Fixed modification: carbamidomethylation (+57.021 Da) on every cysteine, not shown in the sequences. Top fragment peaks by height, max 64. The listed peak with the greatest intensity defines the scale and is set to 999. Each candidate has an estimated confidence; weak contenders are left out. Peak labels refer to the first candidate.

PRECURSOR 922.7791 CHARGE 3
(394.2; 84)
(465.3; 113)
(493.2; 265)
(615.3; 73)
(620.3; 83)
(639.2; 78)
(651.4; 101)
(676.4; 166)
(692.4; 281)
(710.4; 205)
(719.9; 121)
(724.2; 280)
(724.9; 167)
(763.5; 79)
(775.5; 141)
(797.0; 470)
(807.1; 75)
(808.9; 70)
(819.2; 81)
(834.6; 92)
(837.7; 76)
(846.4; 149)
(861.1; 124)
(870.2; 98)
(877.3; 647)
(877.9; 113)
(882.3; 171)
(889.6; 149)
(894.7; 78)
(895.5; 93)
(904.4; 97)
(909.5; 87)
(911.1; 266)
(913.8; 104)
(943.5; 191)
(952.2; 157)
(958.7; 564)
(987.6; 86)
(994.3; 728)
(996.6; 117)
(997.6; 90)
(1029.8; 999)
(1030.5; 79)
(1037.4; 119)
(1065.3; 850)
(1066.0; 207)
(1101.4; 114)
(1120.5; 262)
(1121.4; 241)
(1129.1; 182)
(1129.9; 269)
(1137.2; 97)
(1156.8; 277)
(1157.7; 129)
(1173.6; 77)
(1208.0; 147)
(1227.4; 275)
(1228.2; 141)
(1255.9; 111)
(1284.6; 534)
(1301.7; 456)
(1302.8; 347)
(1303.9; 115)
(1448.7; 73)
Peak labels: 676.4 y6, 775.5 y7 +V, 846.4 y8 +A, 1301.7 y13, 651.4 y13++, 719.9 y14++ +H, 797.0 y16++ +PG, 877.3 y17++ +C, 958.7 y18++ +Y, 994.3 y19++ +A, 1029.8 y20++ +A, 1065.3 y21++ +A, 1129.1 y22++ +Q, 1227.4 y24++ +PV, 1255.9 y25++ +G, 837.7 y25+++, 1284.6 y26++ +G, 861.1 b18++, 904.4 b19++ +S, 394.2 b5-NH3, 493.2 b6-NH3, 620.3 b7-H2O, 692.4 b8-NH3, 763.5 b9-NH3, 1448.7 b15-NH3, 895.5 b19-H2O++, 987.6 b21-H2O++, 996.6 b21++ or b11-H2O, 1302.8 y13 M+1
Call: QAGGPVQAAAYCPGHPASSLAVQAAACR (prob. 99%)
PTMs: only the fixed ones; Elemental formula: C116H184N38O37S2; Calculated mass: 2765.3126 Da; Precursor mass error: +1.0 ppm; Intensity explained: 62%; Bond coverage: 17 of 27; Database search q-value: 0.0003; Neutral mass: 2765.315 Da

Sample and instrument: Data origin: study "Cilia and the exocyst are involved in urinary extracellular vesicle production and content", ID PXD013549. Origin (species): Canis lupus familiaris. Conditions of this sample: strain: MDCK; material: extracellular vesicles from conditioned medium; medium: MEM with 5% exosome-depleted FBS; extract: ultracentrifugation pellet, tryptic digest. Protein cleavage by trypsin. Which instrument? LTQ Orbitrap Elite. The fragment scans are low resolution (about ±0.5 m/z).